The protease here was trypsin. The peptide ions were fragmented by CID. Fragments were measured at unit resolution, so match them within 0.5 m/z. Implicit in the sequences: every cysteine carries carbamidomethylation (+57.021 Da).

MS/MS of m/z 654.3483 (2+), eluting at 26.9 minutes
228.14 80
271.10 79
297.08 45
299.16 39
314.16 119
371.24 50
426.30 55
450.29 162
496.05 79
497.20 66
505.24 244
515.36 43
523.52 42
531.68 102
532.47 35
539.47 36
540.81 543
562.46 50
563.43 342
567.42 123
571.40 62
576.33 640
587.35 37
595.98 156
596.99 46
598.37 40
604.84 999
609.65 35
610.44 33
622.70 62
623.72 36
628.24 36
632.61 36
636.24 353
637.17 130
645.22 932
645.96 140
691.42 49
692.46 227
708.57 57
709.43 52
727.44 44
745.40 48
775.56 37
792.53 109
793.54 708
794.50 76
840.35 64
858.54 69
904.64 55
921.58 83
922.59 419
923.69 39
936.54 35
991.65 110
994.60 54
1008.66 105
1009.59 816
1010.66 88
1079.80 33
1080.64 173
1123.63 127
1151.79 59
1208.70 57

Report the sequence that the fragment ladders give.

Charge 2+ and m/z 654.3483 put the neutral mass of the precursor at 1306.682 Da.

y series, read from the C-terminus, beginning at water plus a proton (19.018):
y 314.16: +295.14 = unidentified residues
y 450.29: +136.13 = unidentified residues
y 563.43: +113.14 = L/I
y 692.46: +129.03 = E
y 793.54: +101.08 = T
y 922.59: +129.05 = E
y 1009.59: +87.00 = S
y 1080.64: +71.05 = A
y 1151.79: +71.15 = A
y 1208.70: +56.91 = G
Difference between MH+ and the last y ion: 98.99 = V

We read the b series from the N-terminus, starting from a proton (1.007):
b 228.14: +227.13 = possibly A + R, or K/Q + V, or L/I + N
b 299.16: +71.02 = A
b 515.36: +216.20 = possibly D + T, or E + S
b 745.40: +230.04 = possibly D + D, or E + T, or M + V
b 858.54: +113.14 = L/I
b 994.60: +136.06 = unidentified residues
b 1123.63: +129.03 = E
Last b ion to MH+ minus water: 166.05 = unidentified residues

Partial sequence: VGAASETEL[136.06 Da]E[166.05 Da]. I and L are not distinguished.

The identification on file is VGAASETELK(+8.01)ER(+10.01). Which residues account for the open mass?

K(+8.01) weighs 136.109, for the gap of 136.06.
R(+10.01) weighs 166.109, for the gap of 166.05.
Its calculated mass is 1306.685 Da, and the precursor gives 1306.682.

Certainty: 0.99
Assigned peaks: 604.84 y11++, 645.22 precursor-H2O++, 1009.59 y8, 793.54 y6, 576.33 y10++, 540.81 y9++, 922.59 y7, 563.43 y4, 505.24 y8++, 692.46 y5, 1080.64 y9, 450.29 y3, 595.98 y11-H2O++, 1123.63 b11, 567.42 y10-H2O++, 314.16 y2, 991.65 y8-H2O, 1010.66 y8 isotope, 228.14 b3, 794.50 y6 isotope, 858.54 b9, 1151.79 y10, 1208.70 y11, 904.64 y7-H2O, 994.60 b10, 745.40 b8, 727.44 b8-H2O, 515.36 b6, 598.37 b7-H2O, 923.69 y7 isotope, 299.16 b4, 775.56 y6-H2O